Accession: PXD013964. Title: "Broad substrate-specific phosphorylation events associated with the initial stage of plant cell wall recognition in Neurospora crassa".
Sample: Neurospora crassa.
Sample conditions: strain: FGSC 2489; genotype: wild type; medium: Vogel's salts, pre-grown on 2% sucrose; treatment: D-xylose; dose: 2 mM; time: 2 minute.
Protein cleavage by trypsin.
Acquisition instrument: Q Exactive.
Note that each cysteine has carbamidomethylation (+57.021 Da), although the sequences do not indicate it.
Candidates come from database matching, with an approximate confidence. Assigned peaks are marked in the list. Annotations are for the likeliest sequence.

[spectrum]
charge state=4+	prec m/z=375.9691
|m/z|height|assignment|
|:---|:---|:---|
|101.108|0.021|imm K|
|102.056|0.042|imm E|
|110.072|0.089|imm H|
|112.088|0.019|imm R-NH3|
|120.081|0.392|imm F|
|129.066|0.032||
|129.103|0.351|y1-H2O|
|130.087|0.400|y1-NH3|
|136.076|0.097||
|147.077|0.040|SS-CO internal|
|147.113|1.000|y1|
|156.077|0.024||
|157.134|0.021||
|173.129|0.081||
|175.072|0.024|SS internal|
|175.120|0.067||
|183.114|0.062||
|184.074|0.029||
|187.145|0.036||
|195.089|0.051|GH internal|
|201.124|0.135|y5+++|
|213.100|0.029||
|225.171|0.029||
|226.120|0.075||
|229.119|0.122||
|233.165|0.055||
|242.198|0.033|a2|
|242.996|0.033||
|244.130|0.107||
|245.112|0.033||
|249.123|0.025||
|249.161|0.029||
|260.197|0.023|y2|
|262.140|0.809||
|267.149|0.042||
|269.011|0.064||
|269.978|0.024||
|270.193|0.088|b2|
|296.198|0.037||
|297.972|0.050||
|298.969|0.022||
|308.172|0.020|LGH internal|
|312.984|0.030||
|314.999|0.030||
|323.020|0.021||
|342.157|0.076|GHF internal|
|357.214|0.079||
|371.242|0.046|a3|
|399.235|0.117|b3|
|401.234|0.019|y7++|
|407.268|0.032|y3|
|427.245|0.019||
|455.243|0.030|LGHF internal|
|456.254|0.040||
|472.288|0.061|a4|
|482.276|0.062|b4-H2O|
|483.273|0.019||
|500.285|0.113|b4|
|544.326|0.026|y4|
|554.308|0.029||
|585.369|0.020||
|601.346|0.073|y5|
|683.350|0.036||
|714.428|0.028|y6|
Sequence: RLETLSSLGHFLK
Confidence: very high
Could also be: -
Calculated monoisotopic mass: 1499.8460 Da; Share of listed intensity explained: 59%; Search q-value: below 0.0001; Protein: Histidine phosphotransferase-1 (hpt-1, V5IQ72)